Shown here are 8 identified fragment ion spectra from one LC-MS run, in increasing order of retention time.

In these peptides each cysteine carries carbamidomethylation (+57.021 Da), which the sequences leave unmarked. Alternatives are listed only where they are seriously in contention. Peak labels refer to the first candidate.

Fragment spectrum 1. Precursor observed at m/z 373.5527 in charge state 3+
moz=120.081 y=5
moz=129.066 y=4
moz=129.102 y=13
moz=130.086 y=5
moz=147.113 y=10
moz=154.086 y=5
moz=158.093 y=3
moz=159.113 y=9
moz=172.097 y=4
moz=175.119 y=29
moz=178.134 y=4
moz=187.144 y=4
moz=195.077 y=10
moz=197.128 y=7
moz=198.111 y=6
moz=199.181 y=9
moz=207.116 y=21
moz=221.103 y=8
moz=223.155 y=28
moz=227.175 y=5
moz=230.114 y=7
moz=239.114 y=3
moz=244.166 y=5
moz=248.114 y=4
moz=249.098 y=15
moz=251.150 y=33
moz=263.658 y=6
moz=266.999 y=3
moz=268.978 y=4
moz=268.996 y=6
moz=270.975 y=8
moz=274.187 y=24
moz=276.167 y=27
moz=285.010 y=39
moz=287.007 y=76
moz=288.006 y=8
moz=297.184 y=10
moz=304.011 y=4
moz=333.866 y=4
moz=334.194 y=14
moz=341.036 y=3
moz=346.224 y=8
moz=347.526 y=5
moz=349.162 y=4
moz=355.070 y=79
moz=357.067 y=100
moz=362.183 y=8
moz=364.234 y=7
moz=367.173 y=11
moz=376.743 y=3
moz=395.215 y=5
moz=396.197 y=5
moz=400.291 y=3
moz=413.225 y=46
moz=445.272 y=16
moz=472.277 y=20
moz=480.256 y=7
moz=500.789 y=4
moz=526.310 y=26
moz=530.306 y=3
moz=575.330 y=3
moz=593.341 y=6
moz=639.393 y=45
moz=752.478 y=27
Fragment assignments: 175.119 (y1); 276.167 (y2); 413.225 (y3); 207.116 (y3²⁺); 526.310 (y4); 263.658 (y4²⁺); 639.393 (y5); 752.478 (y6); 376.743 (y6²⁺); 445.272 (y7²⁺); 297.184 (y7³⁺); 230.114 (b2); 367.173 (b3); 480.256 (b4); 593.341 (b5); 158.093 (y1-NH3); 395.215 (y3-H2O); 396.197 (y3-NH3); 198.111 (y3-H2O²⁺); 500.789 (y8-NH3²⁺); 349.162 (b3-H2O); 575.330 (b5-H2O); 364.234 (int HLL)
Candidate: TQHLLIHTR (confident)
Modifications: none
Error: +0.6 ppm
Share of listed intensity explained: 35%
Bonds covered: 7 of 8
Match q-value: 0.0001

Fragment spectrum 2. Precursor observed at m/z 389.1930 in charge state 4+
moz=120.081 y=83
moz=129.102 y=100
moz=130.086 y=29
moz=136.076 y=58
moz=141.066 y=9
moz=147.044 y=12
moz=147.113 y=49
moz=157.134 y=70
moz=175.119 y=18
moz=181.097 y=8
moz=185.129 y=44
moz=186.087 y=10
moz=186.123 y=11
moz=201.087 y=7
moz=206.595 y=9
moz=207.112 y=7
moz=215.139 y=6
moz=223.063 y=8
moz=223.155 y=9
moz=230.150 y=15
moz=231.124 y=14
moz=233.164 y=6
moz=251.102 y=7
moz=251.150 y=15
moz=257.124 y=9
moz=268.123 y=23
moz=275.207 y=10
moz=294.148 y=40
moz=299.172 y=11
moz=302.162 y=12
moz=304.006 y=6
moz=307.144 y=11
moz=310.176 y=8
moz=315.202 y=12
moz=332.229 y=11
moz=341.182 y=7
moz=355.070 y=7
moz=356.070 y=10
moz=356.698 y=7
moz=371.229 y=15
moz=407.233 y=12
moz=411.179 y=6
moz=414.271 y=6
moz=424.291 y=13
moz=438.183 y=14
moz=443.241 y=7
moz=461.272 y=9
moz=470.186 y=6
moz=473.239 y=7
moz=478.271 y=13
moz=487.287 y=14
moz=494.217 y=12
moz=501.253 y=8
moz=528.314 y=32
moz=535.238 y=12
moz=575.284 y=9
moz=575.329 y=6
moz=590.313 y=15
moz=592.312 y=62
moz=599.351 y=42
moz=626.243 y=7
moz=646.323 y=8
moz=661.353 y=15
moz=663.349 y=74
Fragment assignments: 147.113 (y1); 307.144 (y2); 438.183 (y3); 535.238 (y4); 268.123 (y4²⁺); 251.150 (b2); 411.179 (b3); 129.102 (y1-H2O); 130.086 (y1-NH3); 501.253 (b8-H2O²⁺); 223.155 (a2)
Candidate: HLCETLKHPMCK (probable)
Modifications: only the fixed ones
Error: +7.5 ppm
Share of listed intensity explained: 23%
Bonds covered: 6 of 11
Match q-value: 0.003
Another precursor seems to contribute: IANAIM[Oxidation]K [z=2] - 185.129 (b2); 294.148 (y2); 299.172 (b3); 407.233 (y3); 478.271 (y4); 592.312 (y5); 663.349 (y6)

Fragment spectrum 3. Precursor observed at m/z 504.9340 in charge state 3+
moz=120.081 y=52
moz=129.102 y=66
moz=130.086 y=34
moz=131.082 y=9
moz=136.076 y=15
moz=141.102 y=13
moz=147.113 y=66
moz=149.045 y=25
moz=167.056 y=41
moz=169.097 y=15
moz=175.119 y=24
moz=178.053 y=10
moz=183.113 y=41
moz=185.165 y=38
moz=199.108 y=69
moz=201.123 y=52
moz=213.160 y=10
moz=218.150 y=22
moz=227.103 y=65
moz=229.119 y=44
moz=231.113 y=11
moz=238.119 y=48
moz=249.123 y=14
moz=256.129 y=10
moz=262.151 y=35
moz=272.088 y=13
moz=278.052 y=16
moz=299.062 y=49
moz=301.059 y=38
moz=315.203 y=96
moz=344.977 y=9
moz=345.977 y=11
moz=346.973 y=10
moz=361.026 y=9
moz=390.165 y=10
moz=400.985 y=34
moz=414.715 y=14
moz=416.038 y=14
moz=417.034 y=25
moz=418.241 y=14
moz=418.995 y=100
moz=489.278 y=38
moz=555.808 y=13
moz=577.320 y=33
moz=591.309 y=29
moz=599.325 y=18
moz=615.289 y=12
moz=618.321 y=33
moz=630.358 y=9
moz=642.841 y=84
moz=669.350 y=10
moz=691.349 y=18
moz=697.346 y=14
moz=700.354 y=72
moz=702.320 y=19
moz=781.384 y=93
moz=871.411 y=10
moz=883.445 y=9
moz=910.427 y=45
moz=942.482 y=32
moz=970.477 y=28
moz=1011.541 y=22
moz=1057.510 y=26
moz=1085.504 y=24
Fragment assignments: 147.113 (y1); 218.150 (y2); 315.203 (y3); 1011.541 (y9); 555.808 (y10²⁺); 599.325 (y11²⁺); 642.841 (y12²⁺); 700.354 (y13²⁺); 229.119 (b2); 129.102 (y1-H2O); 130.086 (y1-NH3); 691.349 (y13-H2O²⁺); 201.123 (a2); 697.346 (int PRPSCV)
Candidate: LDSSVPRPSCVPAK (confident)
Modifications: only the fixed ones
Error: +2.3 ppm
Share of listed intensity explained: 31%
Bonds covered: 8 of 13
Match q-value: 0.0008

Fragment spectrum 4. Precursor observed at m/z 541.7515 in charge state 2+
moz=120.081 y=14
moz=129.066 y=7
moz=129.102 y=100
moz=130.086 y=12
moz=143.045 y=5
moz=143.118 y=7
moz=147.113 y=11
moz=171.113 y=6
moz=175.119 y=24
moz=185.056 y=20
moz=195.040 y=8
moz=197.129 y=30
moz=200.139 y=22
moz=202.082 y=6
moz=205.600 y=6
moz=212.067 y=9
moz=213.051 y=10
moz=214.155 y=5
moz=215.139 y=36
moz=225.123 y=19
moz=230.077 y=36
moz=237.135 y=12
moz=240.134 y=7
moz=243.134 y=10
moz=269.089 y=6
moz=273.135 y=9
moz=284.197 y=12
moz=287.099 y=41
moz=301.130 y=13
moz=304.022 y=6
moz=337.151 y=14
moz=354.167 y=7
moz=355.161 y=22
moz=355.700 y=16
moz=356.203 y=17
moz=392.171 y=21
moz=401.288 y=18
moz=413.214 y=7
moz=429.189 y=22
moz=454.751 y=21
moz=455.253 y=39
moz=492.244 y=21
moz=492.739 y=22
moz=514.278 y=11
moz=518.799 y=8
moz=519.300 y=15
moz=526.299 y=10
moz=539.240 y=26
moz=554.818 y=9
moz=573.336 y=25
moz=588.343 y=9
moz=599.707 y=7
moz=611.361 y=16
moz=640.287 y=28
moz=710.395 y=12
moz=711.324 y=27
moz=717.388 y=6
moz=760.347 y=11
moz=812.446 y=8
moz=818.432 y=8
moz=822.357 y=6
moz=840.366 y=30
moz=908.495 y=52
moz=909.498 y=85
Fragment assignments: 175.119 (y1); 392.171 (y3); 539.240 (y4); 640.287 (y5); 711.324 (y6); 840.366 (y7); 243.134 (b2); 822.357 (y7-H2O); 225.123 (b2-H2O); 354.167 (b3-H2O); 215.139 (a2); 120.081 (immonium F)
Candidate: ELEATFGCR (confident)
Modifications: only the fixed ones
Error: +2.0 ppm
Share of listed intensity explained: 21%
Bonds covered: 6 of 8
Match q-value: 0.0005
Another precursor seems to contribute: DNGLLAKPTHGDIIR [z=3] - 230.077 (b2); 287.099 (b3); 401.288 (y3); 573.336 (y5); 710.395 (y6); 908.495 (y8)

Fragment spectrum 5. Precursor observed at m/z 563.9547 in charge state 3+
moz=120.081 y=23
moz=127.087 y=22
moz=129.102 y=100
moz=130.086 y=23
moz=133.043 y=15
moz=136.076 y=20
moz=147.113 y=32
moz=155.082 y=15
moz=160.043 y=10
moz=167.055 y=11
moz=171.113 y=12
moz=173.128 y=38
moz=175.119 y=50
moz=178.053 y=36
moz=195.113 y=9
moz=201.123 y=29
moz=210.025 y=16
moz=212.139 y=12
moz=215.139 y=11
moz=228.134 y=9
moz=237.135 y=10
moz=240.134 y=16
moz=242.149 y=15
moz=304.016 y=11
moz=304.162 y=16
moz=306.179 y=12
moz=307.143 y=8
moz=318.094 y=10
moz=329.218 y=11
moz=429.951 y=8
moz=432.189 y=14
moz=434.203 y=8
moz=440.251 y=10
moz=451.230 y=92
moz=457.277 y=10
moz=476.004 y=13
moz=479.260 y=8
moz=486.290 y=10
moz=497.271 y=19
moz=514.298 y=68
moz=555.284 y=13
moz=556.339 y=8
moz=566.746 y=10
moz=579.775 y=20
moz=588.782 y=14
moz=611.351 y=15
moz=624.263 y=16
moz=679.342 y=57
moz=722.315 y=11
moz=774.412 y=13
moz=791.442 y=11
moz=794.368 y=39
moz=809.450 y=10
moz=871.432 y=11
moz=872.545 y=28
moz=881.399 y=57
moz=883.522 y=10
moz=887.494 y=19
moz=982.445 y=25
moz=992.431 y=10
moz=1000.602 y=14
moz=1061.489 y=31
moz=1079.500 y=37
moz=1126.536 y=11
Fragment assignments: 175.119 (y1); 304.162 (y2); 451.230 (y3); 679.342 (y5); 794.368 (y6); 881.399 (y7); 982.445 (y8); 1079.500 (y9); 588.782 (y10²⁺); 329.218 (b3); 457.277 (b4); 514.298 (b5); 611.351 (b6); 306.179 (b6²⁺); 809.450 (b8); 1126.536 (b11); 434.203 (y3-NH3); 1061.489 (y9-H2O); 579.775 (y10-H2O²⁺); 212.139 (b2-H2O); 440.251 (b4-NH3); 497.271 (b5-NH3); 791.442 (b8-H2O); 127.087 (int GP-CO); 155.082 (int GP); 173.128 (int TV-CO); 195.113 (int PP); 201.123 (int TV); 228.134 (int VQ); 318.094 (int SDD); 120.081 (immonium F)
Candidate: KTVQGPPTSDDIFER (confident)
Modifications: none
Error: +3.1 ppm
Share of listed intensity explained: 59%
Bonds covered: 12 of 14
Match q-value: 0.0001

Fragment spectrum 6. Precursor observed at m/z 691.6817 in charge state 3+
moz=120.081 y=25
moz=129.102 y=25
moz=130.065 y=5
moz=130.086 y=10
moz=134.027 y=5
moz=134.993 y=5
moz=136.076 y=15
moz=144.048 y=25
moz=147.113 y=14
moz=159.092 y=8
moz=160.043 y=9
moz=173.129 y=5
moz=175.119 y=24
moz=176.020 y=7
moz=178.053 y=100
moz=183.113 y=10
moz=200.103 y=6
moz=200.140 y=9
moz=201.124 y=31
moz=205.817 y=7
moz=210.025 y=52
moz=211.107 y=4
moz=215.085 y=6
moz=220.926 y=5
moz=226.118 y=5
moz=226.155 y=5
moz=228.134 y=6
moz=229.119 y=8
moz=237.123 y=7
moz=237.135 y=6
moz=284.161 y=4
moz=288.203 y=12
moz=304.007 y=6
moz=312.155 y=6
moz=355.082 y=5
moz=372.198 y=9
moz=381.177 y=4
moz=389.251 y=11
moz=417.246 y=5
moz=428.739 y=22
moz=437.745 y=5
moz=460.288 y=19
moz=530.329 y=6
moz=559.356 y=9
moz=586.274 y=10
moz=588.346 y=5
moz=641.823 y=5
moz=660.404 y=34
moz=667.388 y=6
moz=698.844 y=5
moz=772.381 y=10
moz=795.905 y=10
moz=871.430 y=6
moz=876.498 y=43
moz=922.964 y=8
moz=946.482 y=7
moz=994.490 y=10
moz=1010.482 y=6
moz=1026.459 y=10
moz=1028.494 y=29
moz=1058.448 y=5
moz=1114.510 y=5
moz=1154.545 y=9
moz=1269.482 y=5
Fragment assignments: 175.119 (y1); 417.246 (y3); 530.329 (y4); 667.388 (y5); 1154.545 (y9); 641.823 (y10²⁺); 698.844 (y11²⁺); 772.381 (y12²⁺); 922.964 (y15²⁺); 229.119 (b2); 211.107 (b2-H2O); 312.155 (b3-H2O); 201.124 (a2); 120.081 (immonium F)
Candidate: EVTSLFNKDDEQHLLER (confident)
Modifications: none
Error: +2.8 ppm
Share of listed intensity explained: 19%
Bonds covered: 9 of 16
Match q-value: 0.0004

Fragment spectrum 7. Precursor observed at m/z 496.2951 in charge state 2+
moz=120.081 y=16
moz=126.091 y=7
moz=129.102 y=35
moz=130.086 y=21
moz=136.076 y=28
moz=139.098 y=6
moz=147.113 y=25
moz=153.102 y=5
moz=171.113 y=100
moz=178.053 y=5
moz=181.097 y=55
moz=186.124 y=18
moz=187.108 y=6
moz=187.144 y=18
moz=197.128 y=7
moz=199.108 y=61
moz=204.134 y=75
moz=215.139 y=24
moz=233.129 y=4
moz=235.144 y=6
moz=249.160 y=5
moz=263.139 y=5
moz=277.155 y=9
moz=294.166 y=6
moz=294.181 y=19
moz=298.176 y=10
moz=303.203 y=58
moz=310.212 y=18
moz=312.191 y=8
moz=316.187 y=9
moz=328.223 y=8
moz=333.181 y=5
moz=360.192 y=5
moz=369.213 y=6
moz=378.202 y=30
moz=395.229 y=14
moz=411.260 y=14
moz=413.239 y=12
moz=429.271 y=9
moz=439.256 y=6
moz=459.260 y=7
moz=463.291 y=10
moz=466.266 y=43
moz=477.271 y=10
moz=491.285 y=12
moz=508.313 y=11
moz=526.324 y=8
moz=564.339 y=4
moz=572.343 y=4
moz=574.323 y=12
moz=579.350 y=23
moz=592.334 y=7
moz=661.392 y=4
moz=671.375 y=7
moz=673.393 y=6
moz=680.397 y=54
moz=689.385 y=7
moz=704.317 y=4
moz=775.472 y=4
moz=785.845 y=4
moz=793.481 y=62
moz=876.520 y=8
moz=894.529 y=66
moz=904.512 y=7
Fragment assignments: 147.113 (y1); 204.134 (y2); 303.203 (y3); 466.266 (y4); 579.350 (y5); 680.397 (y6); 215.139 (b2); 312.191 (b3); 413.239 (b4); 526.324 (b5); 689.385 (b6); 129.102 (y1-H2O); 130.086 (y1-NH3); 186.124 (y2-H2O); 187.108 (y2-NH3); 197.128 (b2-H2O); 294.181 (b3-H2O); 395.229 (b4-H2O); 508.313 (b5-H2O); 671.375 (b6-H2O); 187.144 (a2); 661.392 (a6); 171.113 (int TP-CO); 181.097 (int TP-H2O); 199.108 (int TP); 235.144 (int YV-CO); 249.160 (int LY-CO); 263.139 (int YV); 277.155 (int LY); 360.192 (int TLY-H2O); 378.202 (int TLY); 477.271 (int TLYV); 574.323 (int PTLYV); 136.076 (immonium Y)
Candidate: LTPTLYVGK (confident)
Modifications: none
Error: +0.7 ppm
Share of listed intensity explained: 71%
Bonds covered: 7 of 8
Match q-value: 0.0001

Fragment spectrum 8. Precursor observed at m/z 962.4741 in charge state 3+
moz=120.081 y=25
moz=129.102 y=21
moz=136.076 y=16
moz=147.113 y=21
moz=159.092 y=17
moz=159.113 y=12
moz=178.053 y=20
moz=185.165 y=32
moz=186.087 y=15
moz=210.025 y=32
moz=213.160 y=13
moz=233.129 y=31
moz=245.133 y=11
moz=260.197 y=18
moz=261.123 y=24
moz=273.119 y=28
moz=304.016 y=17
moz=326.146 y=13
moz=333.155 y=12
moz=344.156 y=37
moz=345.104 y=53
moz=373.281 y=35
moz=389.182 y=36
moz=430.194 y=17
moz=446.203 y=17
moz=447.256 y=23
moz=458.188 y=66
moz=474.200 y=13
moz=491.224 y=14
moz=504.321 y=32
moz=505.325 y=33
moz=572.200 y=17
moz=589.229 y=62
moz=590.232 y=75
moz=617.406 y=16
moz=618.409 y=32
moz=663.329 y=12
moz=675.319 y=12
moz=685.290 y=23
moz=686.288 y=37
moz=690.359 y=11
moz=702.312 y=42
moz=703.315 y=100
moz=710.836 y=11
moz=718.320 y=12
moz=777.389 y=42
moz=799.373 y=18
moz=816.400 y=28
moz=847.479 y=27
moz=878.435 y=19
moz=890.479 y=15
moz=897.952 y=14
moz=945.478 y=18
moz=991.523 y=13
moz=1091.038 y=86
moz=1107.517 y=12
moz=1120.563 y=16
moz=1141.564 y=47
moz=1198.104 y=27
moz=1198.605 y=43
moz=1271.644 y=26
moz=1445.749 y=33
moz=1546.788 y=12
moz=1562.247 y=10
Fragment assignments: 147.113 (y1); 447.256 (y4); 663.329 (y6); 1107.517 (y10); 1445.749 (y13); 1546.788 (y14); 1091.038 (y19²⁺); 1141.564 (y20²⁺); 1198.104 (y21²⁺); 1271.644 (y22²⁺); 273.119 (b3); 344.156 (b4); 491.224 (b5); 129.102 (y1-H2O); 326.146 (b4-H2O); 474.200 (b5-NH3); 333.155 (int NAF); 389.182 (int TWT); 120.081 (immonium F); 136.076 (immonium Y); 159.092 (immonium W); 1198.605 (y21²⁺ 13C)
Candidate: SANAFLTPSYTWTPLKTEVDESQATK (probable)
Modifications: none
Error: -4.4 ppm
Share of listed intensity explained: 33%
Bonds covered: 11 of 25
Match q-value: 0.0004

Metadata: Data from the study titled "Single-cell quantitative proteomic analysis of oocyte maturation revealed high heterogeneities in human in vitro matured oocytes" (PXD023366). Source species: Homo sapiens. Single-cell label-free proteomics compared human oocytes at the germinal vesicle (immature) stage with metaphase II oocytes matured in vitro or in vivo, to describe protein changes during maturation and heterogeneity of in vitro matured oocytes. Several oocytes were often taken from the same donor. Sample conditions: material: oocyte (single cell); time: germinal vesicle stage; treatment: none (immature). Peptides were produced with trypsin as the protease. Peptides were fragmented with HCD and the spectra were recorded on Q Exactive HF.